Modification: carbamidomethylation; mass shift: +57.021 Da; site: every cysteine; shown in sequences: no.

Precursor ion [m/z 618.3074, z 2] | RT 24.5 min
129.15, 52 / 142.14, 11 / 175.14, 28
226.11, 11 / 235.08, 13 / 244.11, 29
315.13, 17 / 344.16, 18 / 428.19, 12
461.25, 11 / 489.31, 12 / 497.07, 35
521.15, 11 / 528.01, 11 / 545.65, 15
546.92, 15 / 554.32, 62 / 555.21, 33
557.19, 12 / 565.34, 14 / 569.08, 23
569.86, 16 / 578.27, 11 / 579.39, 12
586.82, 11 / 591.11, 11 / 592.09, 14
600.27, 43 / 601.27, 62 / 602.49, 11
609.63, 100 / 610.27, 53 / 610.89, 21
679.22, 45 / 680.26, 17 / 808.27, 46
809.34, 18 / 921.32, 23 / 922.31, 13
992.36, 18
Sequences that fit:
1) KDALESCKER - 99%
Formula: C49H86N16O19S | Monoisotopic mass: 1234.5976 Da | Error: +2.2 ppm | Intensity explained: 57% | Backbone bonds with an ion: 7 of 9 | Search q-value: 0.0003 | Residues the ladder does not order: C7-E9
Matched peaks: 609.63 prec-H2O²⁺; 554.32 y9²⁺; 610.27 prec-NH3²⁺; 808.27 y6; 679.22 y5; 497.07 y8²⁺; 244.11 b2; 175.14 y1; 921.32 y7; 992.36 y8; 809.34 y6 iso1; 680.26 y5 iso1; 315.13 b3; 592.09 y4; 922.31 y7 iso1; 557.19 b5; 428.19 b4; 226.11 b2-H2O; 461.25 y7²⁺

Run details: Enzyme used for proteolysis: trypsin. The fragments were produced by HCD. The fragment scans are low resolution (about ±0.5 m/z).